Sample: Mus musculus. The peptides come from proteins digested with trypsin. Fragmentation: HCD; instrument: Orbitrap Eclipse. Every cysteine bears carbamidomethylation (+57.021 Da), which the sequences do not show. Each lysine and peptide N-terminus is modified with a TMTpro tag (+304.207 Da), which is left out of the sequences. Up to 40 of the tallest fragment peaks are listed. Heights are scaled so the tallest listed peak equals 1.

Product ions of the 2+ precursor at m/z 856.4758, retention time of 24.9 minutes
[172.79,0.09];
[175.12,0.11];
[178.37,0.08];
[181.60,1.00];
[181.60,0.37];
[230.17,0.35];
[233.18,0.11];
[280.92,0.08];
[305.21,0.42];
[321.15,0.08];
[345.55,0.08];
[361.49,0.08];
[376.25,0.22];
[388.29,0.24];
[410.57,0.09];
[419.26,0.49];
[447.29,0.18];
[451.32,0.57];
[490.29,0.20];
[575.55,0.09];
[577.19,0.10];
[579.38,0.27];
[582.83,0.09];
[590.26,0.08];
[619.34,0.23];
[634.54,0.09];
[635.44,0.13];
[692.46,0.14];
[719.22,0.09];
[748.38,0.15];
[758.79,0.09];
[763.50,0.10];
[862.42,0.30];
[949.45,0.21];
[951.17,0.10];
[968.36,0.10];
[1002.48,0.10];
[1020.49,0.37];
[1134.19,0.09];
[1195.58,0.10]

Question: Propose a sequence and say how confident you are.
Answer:
#1 NAEENSAIQK 99%

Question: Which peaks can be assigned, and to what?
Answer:
451.32 → y(1)
579.38 → y(2)
692.46 → y(3)
763.50 → y(4)
419.26 → b(1)
490.29 → b(2)
619.34 → b(3)
748.38 → b(4)
862.42 → b(5)
949.45 → b(6)
1020.49 → b(7)
1002.48 → b(7)-H2O
305.21 → cleaved tag

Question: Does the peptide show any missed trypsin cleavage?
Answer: The peptide contains none.